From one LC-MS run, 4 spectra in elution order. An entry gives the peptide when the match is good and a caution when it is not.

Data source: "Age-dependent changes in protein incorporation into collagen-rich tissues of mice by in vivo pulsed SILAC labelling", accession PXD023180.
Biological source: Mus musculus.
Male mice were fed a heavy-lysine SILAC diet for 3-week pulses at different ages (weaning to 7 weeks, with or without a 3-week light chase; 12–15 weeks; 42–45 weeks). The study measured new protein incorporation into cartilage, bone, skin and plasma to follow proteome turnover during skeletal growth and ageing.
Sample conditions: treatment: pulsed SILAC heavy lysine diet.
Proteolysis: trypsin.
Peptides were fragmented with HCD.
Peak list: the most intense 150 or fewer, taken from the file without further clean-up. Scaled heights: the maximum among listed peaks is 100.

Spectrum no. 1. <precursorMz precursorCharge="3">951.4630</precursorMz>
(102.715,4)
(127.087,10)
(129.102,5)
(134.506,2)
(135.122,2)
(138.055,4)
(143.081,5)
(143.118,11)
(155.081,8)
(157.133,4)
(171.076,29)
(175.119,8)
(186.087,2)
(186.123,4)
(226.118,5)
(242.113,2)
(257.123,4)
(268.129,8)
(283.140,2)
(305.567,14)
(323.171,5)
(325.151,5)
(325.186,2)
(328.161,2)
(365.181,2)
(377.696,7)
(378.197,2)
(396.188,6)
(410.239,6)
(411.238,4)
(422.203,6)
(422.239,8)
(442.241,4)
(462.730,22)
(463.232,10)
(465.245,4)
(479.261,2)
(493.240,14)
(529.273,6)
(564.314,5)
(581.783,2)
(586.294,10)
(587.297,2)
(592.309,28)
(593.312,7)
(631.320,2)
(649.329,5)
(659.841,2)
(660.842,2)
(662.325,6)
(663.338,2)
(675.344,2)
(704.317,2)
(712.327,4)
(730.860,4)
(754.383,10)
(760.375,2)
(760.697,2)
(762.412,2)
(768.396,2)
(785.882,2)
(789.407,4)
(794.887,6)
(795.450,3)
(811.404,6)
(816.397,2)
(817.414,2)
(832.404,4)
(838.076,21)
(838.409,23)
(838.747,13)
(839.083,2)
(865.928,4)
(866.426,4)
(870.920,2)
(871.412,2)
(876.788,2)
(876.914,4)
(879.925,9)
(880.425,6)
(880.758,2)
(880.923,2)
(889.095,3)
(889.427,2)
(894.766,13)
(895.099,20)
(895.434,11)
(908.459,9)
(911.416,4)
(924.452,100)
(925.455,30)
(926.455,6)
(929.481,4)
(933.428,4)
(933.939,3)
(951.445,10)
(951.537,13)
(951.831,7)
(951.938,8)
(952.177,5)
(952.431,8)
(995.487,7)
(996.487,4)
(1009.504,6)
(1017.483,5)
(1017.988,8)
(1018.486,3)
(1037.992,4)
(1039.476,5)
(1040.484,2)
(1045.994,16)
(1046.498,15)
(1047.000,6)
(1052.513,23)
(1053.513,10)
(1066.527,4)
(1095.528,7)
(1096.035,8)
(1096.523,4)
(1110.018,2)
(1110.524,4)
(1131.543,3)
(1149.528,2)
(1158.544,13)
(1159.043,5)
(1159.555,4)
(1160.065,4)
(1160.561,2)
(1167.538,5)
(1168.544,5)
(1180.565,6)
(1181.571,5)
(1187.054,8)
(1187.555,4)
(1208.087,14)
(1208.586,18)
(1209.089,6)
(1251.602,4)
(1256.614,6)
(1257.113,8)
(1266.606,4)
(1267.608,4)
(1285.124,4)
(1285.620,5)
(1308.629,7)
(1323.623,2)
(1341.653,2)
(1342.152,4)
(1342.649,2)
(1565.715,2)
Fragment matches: 175.12 y1 +R; 529.27 y5; 586.29 y6 +G; 754.38 y8 +PA; 377.70 y8^2; 811.40 y9 +G; 924.45 y10 +P(ox); 462.73 y10^2; 995.49 y11 +A; 1052.51 y12 +G; 1180.57 y13 +Q; 1251.60 y14 +A; 1308.63 y15 +G; 1565.72 y18 +GEA; 1017.48 y23^2; 1045.99 y24^2 +G; 1095.53 y25^2 +V; 1208.09 y28^2 +PGA; 1256.61 y29^2 +P; 1285.12 y30^2 +G; 1341.65 y31^2 +P(ox); 894.77 y31^3; 592.31 b7; 663.34 b8 +A; 762.41 b9 +V; 581.78 y13-H2O^2; 323.17 b4-H2O; 1266.61 b31-NH3^2; 143.12 a2; 564.31 a7; 127.09 GP-CO internal; 143.08 P(ox)G-CO internal; 155.08 GP internal; 171.08 P(ox)G internal; 186.09 QG internal; 186.12 GK internal; 226.12 PGA internal; 242.11 GAP(ox) internal; 257.12 GAQ internal; 268.13 P(ox)GP internal; 283.14 GPAG internal; 325.19 PGAV internal; 328.16 AGAQ internal; 365.18 P(ox)GPP internal; 396.19 P(ox)GPAG internal; 422.20 P(ox)GPPG internal; 422.24 PPGAV internal; 479.26 PPGAVG internal; 493.24 P(ox)GPPGA internal; 378.20 y8^2+i; 463.23 y10^2+i; 587.30 y6+i; 593.31 b7+i; 895.10 y31^3+i; 895.43 y31^3+2i; 925.46 y10+i; 926.46 y10+2i; 996.49 y11+i; 1017.99 y23^2+i; 1018.49 y23^2+2i; 1046.50 y24^2+i; 1047.00 y24^2+2i; 1053.51 y12+i; 1096.04 y25^2+i; 1181.57 y13+i; 1208.59 y28^2+i; 1209.09 y28^2+2i; 1257.11 y29^2+i; 1285.62 y30^2+i; 1342.15 y31^2+i; 1342.65 y31^2+2i
Peptide matches:
  GLP(ox)GPPGAVGPAGKDGEAGAQGAP(ox)GPAGPAGER (confidence 40%)

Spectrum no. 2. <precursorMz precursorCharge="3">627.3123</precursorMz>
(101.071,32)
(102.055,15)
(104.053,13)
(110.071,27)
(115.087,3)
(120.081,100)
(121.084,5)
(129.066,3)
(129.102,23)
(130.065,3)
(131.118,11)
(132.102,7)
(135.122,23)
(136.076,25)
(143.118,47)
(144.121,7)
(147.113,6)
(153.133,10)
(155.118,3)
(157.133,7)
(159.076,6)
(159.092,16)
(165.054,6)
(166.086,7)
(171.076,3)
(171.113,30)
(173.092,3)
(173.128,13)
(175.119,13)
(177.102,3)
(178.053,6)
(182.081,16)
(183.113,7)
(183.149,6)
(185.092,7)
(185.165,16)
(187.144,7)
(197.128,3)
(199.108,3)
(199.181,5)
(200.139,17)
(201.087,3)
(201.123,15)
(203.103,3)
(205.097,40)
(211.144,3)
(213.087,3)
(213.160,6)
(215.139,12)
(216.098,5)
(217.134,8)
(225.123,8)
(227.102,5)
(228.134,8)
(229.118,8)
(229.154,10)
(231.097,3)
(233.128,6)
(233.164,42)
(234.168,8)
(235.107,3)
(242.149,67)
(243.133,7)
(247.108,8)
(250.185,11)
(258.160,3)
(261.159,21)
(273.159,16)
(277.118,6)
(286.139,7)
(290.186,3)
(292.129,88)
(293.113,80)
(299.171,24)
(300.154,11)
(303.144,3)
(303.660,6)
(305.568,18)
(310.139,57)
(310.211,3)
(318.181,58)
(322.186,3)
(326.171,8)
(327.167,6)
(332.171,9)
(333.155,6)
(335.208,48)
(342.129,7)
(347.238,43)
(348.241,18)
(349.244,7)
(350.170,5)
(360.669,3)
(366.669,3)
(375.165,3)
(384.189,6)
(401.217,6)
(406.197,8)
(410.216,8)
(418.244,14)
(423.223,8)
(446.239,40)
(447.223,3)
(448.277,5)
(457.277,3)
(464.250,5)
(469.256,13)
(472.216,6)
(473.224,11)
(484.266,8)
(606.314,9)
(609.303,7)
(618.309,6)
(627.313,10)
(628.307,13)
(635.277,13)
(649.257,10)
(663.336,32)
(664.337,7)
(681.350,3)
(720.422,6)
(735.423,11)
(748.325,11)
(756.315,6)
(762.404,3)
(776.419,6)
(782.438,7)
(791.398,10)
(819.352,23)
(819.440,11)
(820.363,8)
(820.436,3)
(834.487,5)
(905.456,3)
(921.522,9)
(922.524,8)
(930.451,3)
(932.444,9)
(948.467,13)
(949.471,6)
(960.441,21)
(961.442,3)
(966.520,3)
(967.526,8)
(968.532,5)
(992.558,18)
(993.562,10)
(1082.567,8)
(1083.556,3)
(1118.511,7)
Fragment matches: 175.12 y1 +R; 322.19 y2 +F; 469.26 y3 +F; 606.31 y4 +H; 303.66 y4^2; 663.34 y5 +G; 332.17 y5^2; 762.40 y6 +V; 410.22 y7^2 +G; 948.47 y8 +E; 649.26 b5; 748.33 b6 +V; 932.44 b8 +AL; 1118.51 b10 +EG; 930.45 y8-H2O; 235.11 a2; 102.06 Imm-E; 110.07 Imm-H; 120.08 Imm-F; 121.08 Imm-F+i; 664.34 y5+i; 949.47 y8+i
Peptide matches:
  FDRDDVALEGVGHFFR (confidence 90%)
Termini: one end was not made by the enzyme

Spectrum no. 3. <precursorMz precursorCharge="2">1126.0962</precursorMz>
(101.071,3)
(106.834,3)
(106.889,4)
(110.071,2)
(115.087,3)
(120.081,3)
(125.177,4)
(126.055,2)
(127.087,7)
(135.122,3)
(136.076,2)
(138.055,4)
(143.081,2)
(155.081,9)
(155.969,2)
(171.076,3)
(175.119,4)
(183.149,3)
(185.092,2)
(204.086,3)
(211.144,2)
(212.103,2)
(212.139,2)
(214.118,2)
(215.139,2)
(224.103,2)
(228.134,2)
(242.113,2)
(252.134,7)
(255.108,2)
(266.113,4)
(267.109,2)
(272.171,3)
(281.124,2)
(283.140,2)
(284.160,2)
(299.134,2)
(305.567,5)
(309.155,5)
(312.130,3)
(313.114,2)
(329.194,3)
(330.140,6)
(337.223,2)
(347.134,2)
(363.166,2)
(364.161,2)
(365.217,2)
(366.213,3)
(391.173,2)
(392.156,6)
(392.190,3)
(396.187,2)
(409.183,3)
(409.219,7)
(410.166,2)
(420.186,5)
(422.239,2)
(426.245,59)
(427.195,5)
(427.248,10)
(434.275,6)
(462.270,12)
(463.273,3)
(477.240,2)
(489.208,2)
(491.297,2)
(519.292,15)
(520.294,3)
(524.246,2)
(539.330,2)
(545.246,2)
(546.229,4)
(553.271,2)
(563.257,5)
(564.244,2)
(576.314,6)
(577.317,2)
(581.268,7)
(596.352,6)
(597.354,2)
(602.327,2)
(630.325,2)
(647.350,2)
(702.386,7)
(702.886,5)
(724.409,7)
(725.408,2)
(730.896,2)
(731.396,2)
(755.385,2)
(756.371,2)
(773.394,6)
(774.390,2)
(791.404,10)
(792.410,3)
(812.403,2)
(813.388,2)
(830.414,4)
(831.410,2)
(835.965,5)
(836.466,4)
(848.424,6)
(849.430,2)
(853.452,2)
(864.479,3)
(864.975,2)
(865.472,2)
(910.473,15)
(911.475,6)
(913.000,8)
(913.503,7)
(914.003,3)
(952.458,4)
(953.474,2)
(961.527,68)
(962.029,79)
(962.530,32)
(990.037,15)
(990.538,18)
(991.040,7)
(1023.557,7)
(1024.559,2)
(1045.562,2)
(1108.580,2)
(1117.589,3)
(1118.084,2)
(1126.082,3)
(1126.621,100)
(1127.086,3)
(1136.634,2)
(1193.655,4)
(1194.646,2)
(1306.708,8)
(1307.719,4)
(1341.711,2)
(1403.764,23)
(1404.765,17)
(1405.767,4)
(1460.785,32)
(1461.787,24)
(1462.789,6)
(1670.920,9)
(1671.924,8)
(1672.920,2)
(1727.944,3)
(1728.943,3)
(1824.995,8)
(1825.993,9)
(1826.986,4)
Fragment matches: 175.12 y1 +R; 272.17 y2 +P; 329.19 y3 +G; 426.25 y4 +P; 539.33 y5 +I; 596.35 y6 +G; 724.41 y7 +Q; 853.45 y8 +E; 910.47 y9 +G; 1023.56 y10 +I; 1136.63 y11 +L; 1193.66 y12 +G; 1306.71 y13 +P(ox); 1403.76 y14 +P; 702.39 y14^2; 1460.79 y15 +G; 730.90 y15^2; 1670.92 y17 +PI; 835.97 y17^2; 1727.94 y18 +G; 864.48 y18^2; 1825.00 y19 +P; 913.00 y19^2; 961.53 y20^2 +P; 990.04 y21^2 +G; 330.14 b4; 427.20 b5 +P; 524.25 b6 +P; 581.27 b7 +G; 791.40 b9 +PI; 848.42 b10 +G; 1341.71 b15; 409.22 y4-NH3; 1045.56 y22-NH3^2; 255.11 b3-H2O; 312.13 b4-H2O; 313.11 b4-NH3; 409.18 b5-H2O; 410.17 b5-NH3; 563.26 b7-H2O; 564.24 b7-NH3; 773.39 b9-H2O; 830.41 b10-H2O; 553.27 a7; 1117.59 precursor-NH3^2; 127.09 GP-CO internal; 143.08 P(ox)G-CO internal; 155.08 GP internal; 171.08 P(ox)G internal; 183.15 PI-CO internal; 211.14 PI internal; 252.13 GPP internal; 283.14 QGP internal; 284.16 P(ox)GL internal; 309.16 GPPG internal; 365.22 PGPI internal; 422.24 PGPIG internal; 462.27 PPGPI internal; 519.29 PPGPIG internal; 101.07 Imm-Q; 427.25 y4+i; 463.27 PPGPI internal+i; 520.29 PPGPIG internal+i; 597.35 y6+i; 702.89 y14^2+i; 725.41 y7+i; 731.40 y15^2+i; 774.39 b9-H2O+i; 792.41 b9+i; 831.41 b10-H2O+i; 836.47 y17^2+i; 849.43 b10+i; 864.98 y18^2+i; 865.47 y18^2+2i; 911.48 y9+i; 913.50 y19^2+i; 914.00 y19^2+2i; 962.03 y20^2+i; 962.53 y20^2+2i; 990.54 y21^2+i; 991.04 y21^2+2i; 1024.56 y10+i; 1118.08 precursor-NH3^2+i; 1307.72 y13+i; 1404.77 y14+i; 1405.77 y14+2i; 1461.79 y15+i; 1462.79 y15+2i; 1671.92 y17+i; 1672.92 y17+2i; 1728.94 y18+i; 1825.99 y19+i; 1826.99 y19+2i
Peptide matches:
  GSQGPPGPIGPP(ox)GLIGEQGIPGPR (confidence 90%)

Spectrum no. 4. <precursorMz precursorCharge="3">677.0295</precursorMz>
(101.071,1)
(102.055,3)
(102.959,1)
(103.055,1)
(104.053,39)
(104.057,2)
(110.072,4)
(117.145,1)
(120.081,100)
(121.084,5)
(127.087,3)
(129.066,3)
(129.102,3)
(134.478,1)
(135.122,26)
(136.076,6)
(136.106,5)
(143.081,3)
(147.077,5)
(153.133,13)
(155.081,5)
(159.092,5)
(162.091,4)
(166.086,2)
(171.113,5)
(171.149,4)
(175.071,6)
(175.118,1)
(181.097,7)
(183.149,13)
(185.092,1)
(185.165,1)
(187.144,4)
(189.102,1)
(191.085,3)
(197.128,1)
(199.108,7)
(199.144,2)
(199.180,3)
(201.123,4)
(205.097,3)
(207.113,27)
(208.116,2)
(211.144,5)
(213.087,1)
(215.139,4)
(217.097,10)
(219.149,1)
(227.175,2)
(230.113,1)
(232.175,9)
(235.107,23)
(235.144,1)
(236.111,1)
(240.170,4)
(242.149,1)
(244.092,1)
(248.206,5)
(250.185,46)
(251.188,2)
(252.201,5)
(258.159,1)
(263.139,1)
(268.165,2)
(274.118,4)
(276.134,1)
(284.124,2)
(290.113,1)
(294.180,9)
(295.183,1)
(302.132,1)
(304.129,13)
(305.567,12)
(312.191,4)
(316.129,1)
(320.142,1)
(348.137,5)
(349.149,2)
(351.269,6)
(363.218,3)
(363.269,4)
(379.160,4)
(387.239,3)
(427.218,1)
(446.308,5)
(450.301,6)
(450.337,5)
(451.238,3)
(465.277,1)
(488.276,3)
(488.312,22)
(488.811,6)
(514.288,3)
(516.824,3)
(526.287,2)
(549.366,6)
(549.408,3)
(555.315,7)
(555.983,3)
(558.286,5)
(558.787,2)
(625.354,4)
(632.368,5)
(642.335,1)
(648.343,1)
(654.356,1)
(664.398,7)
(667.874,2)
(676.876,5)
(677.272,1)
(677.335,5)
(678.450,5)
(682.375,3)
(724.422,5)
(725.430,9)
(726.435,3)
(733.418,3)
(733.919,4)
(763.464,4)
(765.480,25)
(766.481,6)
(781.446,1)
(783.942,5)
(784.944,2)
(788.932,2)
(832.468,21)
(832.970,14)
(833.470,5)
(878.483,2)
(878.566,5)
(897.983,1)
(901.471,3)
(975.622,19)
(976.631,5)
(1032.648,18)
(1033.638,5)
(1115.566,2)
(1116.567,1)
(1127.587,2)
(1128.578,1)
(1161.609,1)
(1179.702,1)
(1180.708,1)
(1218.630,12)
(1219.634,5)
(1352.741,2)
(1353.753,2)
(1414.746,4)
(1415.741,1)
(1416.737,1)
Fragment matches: 153.13 y1 +K(+6); 250.19 y2 +P; 363.27 y3 +L; 450.30 y4 +S; 549.37 y5 +V; 664.40 y6 +D; 763.46 y7 +V; 878.48 y8 +D; 488.28 y9^2 +P; 1161.61 y11 +EG; 1218.63 y12 +G; 1352.74 y13 +K(+6); 733.42 y14^2 +L; 783.94 y15^2 +T; 832.47 y16^2 +P; 555.32 y16^3; 897.98 y17^2 +M; 235.11 b2 +FS; 135.12 y1-H2O; 136.11 y1-NH3; 232.18 y2-H2O; 667.87 y13-H2O^2; 217.10 b2-H2O; 348.14 b3-H2O; 207.11 a2; 127.09 GP-CO internal; 155.08 GP internal; 171.11 PT-CO internal; 181.10 PT-H2O internal; 183.15 LP-CO internal; 185.09 PD-CO internal; 187.14 TL-CO internal; 197.13 TL-H2O internal; 199.11 PT internal; 201.12 SL internal; 211.14 LP internal; 213.09 PD internal; 215.14 TL internal; 244.09 GEG internal; 248.21 LK(+6) internal; 284.12 EGP internal; 294.18 PTL-H2O internal; 302.13 DVS internal; 312.19 PTL internal; 316.13 SMP internal; 446.31 PTLK(+6) internal; 632.37 PTLK(+6)GE internal; 102.06 Imm-E; 104.05 Imm-M; 120.08 Imm-F; 121.08 Imm-F+i; 208.12 a2+i; 236.11 b2+i; 251.19 y2+i; 295.18 PTL-H2O internal+i; 733.92 y14^2+i; 832.97 y16^2+i; 833.47 y16^2+2i; 1219.63 y12+i; 1353.75 y13+i
Peptide matches:
  FSMPTLK(+6)GEGPDVDVSLPK(+6) (confidence 99%)